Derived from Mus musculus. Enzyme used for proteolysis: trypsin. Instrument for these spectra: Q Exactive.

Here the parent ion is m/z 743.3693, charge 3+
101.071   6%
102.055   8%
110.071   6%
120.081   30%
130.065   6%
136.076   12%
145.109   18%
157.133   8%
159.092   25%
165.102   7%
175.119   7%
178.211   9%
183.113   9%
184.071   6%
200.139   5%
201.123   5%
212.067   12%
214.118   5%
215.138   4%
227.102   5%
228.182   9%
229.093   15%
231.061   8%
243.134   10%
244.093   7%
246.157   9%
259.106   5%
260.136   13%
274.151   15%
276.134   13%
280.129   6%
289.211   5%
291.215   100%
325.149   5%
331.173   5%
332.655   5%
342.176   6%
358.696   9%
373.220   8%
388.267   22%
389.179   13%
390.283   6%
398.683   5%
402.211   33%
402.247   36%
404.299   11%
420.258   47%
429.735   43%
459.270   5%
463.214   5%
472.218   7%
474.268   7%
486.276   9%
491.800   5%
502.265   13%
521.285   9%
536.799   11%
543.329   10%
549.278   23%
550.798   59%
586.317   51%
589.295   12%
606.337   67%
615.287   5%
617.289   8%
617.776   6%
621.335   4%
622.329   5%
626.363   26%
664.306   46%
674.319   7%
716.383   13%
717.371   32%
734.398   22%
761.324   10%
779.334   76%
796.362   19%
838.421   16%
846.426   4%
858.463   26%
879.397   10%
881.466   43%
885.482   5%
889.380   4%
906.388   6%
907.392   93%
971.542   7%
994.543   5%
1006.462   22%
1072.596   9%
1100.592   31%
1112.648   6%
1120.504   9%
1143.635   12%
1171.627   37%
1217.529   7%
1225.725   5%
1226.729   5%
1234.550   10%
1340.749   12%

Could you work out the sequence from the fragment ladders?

For the precursor at m/z 743.3693 in charge state 3+, the neutral mass is 2227.086 Da.

y ions, from the C-terminus, starting at water plus a proton (19.018):
y1 291.215: +272.197 = K(+144.10)
y2 420.258: +129.043 = E
y3 606.337: +186.079 = W
y4 734.398: +128.061 = Q
y5 881.466: +147.068 = F
y6 994.543: +113.077 = L/I
What remains between the final y ion and the whole peptide (MH+)? 1233.55 = a gap of unknown composition

b ladder as read from the N-terminus, with a proton (1.007) as the base:
b1 274.151: +273.144 = E with the terminal +144.10
b2 402.211: +128.060 = Q
b3 549.278: +147.067 = F
b4 664.306: +115.028 = D
b5 779.334: +115.028 = D
b6 907.392: +128.058 = Q
b7 1006.462: +99.070 = V
b8 1120.504: +114.042 = N
b9 1234.550: +114.046 = N

The matching sequence is (+144.10)-EQFDDQVNNLFQWEK(+144.10), which has a calculated mass of 2227.079 Da. These steps cannot tell L from I.

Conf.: 99%
Fragment ions: 101.071 immonium Q, 102.055 immonium E, 120.081 immonium F, 145.109 intact tag, 159.092 immonium W, 214.118 internal VN, 229.093 internal NN, 231.061 internal DD, 244.093 internal DQ, 246.157 a1, 274.151 b1, 276.134 internal QF, 291.215 y1, 342.176 internal QVN, 358.696 y4-H2O^2+, 402.211 b2, 402.247 y2-H2O, 420.258 y2, 521.285 a3, 549.278 b3, 606.337 y3, 664.306 b4, 716.383 y4-H2O, 717.371 y4-NH3, 734.398 y4, 761.324 b5-H2O, 779.334 b5, 879.397 a6, 881.466 y5, 889.380 b6-H2O, 907.392 b6, 994.543 y6, 1006.462 b7, 1120.504 b8, 1217.529 b9-NH3, 1234.550 b9